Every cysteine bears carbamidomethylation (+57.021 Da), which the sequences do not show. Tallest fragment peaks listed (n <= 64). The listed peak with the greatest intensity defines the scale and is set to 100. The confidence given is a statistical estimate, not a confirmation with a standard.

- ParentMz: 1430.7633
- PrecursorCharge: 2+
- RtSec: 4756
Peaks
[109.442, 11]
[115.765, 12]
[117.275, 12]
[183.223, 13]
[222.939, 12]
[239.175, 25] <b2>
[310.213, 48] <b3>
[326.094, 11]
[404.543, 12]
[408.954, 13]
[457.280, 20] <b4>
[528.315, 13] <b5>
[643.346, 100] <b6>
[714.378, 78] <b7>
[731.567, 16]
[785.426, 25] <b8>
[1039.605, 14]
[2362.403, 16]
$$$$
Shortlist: {"(+26)-IVAFADAAVEPIDFPIAPVYAASM(ox)VLK": 0.35, "another sequence or form": 0.65}

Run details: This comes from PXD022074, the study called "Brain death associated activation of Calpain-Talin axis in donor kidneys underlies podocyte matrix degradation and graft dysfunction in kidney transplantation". Sample source (organism): Homo sapiens. Experimental condition: run type: fraction series; material: kidney cortex biopsy, pooled; fraction: gel slice 15. The sample was digested using trypsin. Analysis was carried out on Q Exactive HF.